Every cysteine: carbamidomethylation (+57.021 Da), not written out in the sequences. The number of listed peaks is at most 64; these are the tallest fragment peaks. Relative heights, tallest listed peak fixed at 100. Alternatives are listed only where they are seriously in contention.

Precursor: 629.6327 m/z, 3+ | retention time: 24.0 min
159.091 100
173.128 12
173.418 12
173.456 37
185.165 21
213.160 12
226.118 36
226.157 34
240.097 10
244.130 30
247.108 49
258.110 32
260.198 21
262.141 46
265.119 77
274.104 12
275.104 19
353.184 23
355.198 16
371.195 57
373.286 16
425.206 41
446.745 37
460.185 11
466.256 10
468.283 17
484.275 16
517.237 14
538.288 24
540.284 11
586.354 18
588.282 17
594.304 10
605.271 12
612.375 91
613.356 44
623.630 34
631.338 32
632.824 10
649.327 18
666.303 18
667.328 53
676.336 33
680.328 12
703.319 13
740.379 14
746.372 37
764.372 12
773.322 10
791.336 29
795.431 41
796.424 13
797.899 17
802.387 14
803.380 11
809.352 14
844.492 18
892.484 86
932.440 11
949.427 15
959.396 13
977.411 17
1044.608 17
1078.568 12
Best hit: EYDKSGEWPKEIYDK
Probability: 99%
Theoretical neutral mass: 1885.8734 Da
Bonds covered: 11 of 14
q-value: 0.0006
Organism: Fusobacterium nucleatum
Neutral mass: 1885.876 Da
Stretches of unproven order: E1-Y2, G6-E7, D14-K15
Marked peaks: 159.091 immonium W, 226.157 int(PK), 244.130 y2-H2O, 262.141 y2, 265.119 a2, 274.104 int(SGE), 275.104 b2-H2O, 355.198 int(PKE), 425.206 y3, 446.745 y7²⁺, 460.185 int(SGEW), 468.283 int(PKEI), 538.288 y4, 605.271 b5-H2O, 623.630 precursor-H2O³⁺, 632.824 y10²⁺, 649.327 y5-H2O, 666.303 b11-H2O²⁺, 667.328 y5, 676.336 y11²⁺, 740.379 y12²⁺, 791.336 b7-H2O, 795.431 y6, 797.899 y13²⁺, 892.484 y7, 977.411 b8-H2O, 1078.568 y8

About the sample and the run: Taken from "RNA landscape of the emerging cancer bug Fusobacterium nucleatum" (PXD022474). Sample source (organism): Fusobacterium nucleatum subsp. nucleatum ATCC 23726. The sample: strain: ATCC 23726. Cleaved with trypsin. MS/MS on Orbitrap Fusion, fragmentation by HCD.